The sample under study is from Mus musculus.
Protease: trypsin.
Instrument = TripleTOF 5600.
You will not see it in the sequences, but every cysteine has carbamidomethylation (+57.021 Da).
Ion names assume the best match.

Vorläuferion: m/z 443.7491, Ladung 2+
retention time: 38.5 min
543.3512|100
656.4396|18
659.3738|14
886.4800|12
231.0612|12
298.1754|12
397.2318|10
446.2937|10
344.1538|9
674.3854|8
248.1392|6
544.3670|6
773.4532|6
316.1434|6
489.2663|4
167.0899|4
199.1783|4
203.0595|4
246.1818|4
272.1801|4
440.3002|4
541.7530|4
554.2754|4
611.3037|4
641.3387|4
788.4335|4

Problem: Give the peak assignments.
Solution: 246.1818 is y2; 446.2937 is y4; 543.3512 is y5; 272.1801 is y5²⁺; 656.4396 is y6; 231.0612 is b2; 298.1754 is int IPS

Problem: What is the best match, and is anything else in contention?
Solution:
- DDIPSLVK (confident, 99%)

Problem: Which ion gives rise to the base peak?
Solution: It is y5 at m/z 543.3512: the last 5 residues (PSLVK), charge 1+.